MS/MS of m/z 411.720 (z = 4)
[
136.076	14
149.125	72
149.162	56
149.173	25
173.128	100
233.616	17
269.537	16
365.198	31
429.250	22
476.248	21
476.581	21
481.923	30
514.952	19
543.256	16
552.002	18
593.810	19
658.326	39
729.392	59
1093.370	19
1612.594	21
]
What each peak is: y6+ = 729.39; y6++ = 365.20; y7++ = 429.25; y10++ = 593.81; y11++ = 658.33; y12+++ = 481.92; y13+++ = 514.95; b12+++ = 476.25; a2+ = 173.13; b12+++ isotope = 476.58
Best hit: TVKEEAEKPEREAK
Reliability: 99%
Modified residues: none
Matched intensity: 57%
Source protein: Glucosidase 2 subunit beta (PRKCSH, P14314)
Species: Homo sapiens
Stretches of unproven order: E5-E7, P9-E12, A13-K14

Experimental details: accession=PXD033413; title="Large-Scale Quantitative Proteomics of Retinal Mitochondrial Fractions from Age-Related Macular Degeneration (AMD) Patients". This sample is of Homo sapiens origin. Sample details: material: retinal pigment epithelium, organelle-enriched fraction; clinical group: no AMD (Minnesota Grading System stage 1). Protein digestion was performed with trypsin. The mass spectrometer was Orbitrap Fusion Lumos.